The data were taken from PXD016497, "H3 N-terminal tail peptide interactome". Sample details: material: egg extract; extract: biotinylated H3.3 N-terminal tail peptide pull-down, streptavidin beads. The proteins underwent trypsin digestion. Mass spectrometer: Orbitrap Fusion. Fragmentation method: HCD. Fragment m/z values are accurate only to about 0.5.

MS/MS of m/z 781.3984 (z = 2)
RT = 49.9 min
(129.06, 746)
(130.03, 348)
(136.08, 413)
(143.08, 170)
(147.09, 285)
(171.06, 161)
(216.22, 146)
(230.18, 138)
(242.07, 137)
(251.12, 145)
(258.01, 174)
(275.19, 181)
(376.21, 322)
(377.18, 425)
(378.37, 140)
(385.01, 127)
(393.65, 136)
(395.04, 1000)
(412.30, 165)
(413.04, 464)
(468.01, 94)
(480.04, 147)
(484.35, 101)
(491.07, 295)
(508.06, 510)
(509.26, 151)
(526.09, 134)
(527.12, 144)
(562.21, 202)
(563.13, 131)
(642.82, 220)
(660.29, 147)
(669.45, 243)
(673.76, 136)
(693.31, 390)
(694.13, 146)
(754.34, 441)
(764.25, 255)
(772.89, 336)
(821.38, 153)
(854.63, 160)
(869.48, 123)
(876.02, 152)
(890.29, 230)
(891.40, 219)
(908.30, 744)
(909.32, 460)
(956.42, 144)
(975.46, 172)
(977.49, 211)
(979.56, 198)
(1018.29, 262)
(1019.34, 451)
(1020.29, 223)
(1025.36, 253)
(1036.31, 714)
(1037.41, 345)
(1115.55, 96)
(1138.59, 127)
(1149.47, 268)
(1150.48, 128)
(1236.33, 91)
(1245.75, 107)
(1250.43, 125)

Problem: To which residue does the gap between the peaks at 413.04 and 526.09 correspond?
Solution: The interval measures 113.05 and matches leucine or isoleucine (L/I), residue mass 113.08.

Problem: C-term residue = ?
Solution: K, lysine.

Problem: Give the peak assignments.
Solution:
147.09 → y1
275.19 → y2
376.21 → y3
491.07 → y4
562.21 → y5
693.31 → y6
821.38 → y7
908.30 → y8
1036.31 → y9
1149.47 → y10
1250.43 → y11
669.45 → y12^2
413.04 → b4
526.09 → b5
869.48 → b8
129.06 → y1-18
258.01 → y2-17
890.29 → y8-18
1018.29 → y9-18
395.04 → b4-18
508.06 → b5-18
385.01 → a4
694.13 → y6 isotope
909.32 → y8 isotope
1037.41 → y9 isotope
1150.48 → y10 isotope

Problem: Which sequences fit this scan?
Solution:
* (-17.03)-QISTLQSQMADTKK, probability 99%

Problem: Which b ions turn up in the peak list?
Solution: b4, b5 and b8.

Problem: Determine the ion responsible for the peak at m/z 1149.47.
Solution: mz=1149.47; ion=y10; description=the last 10 residues (LQSQMADTKK), charge 1+

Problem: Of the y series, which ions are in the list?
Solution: y1, y2, y3, y4, y5, y6, y7, y8, y9, y10, y11 and y12.